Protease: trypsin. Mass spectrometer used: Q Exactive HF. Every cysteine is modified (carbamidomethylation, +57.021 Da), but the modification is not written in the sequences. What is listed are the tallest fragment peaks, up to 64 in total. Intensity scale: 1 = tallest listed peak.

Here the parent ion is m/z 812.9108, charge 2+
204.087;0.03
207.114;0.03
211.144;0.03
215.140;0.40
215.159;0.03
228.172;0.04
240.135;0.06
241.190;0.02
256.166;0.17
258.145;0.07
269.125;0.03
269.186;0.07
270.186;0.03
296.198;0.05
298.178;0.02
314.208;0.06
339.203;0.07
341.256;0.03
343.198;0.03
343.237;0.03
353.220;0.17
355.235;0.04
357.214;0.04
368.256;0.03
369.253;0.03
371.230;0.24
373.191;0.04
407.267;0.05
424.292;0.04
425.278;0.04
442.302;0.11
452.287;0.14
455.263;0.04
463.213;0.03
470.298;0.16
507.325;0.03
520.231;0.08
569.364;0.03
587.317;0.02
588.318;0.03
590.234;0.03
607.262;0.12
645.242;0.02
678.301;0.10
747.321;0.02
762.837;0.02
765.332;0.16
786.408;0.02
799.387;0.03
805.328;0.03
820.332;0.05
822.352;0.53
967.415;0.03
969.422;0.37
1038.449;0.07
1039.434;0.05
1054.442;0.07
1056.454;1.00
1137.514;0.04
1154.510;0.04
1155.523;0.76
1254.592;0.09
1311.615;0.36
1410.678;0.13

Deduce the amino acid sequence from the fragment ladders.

A neutral mass of 1623.807 Da follows from the precursor at m/z 812.9108 with charge 2+.

Reading from the C-terminal end, the y series starts at water plus a proton (19.018):
y ion 463.213: +444.195 = a gap, left open
y ion 520.231: +57.018 = G
y ion 607.262: +87.031 = S
y ion 678.301: +71.039 = A
y ion 765.332: +87.031 = S
y ion 822.352: +57.020 = G
y ion 969.422: +147.070 = F
y ion 1056.454: +87.032 = S
y ion 1155.523: +99.069 = V
y ion 1254.592: +99.069 = V
y ion 1311.615: +57.023 = G
y ion 1410.678: +99.063 = V
Last y ion to whole peptide (MH+): 214.14 = perhaps L/I + T (order unknown)

In the b series, reading runs from the N-terminus and begins at a proton (1.007):
b2 215.140: +214.133 = perhaps L/I + T (order unknown)
b3 314.208: +99.068 = V
b4 371.230: +57.022 = G
b5 470.298: +99.068 = V
b6 569.364: +99.066 = V

Combined: [214.133]VGVVSFGSASG[444.195]. These steps give only the mass of each gap.

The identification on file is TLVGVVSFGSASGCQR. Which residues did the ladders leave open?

Gap 214.133 -> TL (214.132)
Gap 444.195 -> C(+57.02)QR (444.190)
Its calculated mass is 1623.804 Da, and the precursor gives 1623.807.

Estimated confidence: 0.99
Labelled peaks: {"y3": 463.213, "y4": 520.231, "y5": 607.262, "y6": 678.301, "y7": 765.332, "y8": 822.352, "y9": 969.422, "y10": 1056.454, "y11": 1155.523, "y12": 1254.592, "y13": 1311.615, "y14": 1410.678, "b2": 215.140, "b3": 314.208, "b4": 371.230, "b5": 470.298, "b6": 569.364, "y5-NH3": 590.234, "y7-H2O": 747.321, "y8-NH3": 805.328, "y10-H2O": 1038.449, "y10-NH3": 1039.434, "y11-H2O": 1137.514, "b3-H2O": 296.198, "b4-H2O": 353.220, "b5-H2O": 452.287, "a4": 343.237, "a5": 442.302, "VGV internal": 256.166, "GVVS internal": 343.198, "VGVV internal": 355.235, "LVGV internal": 369.253}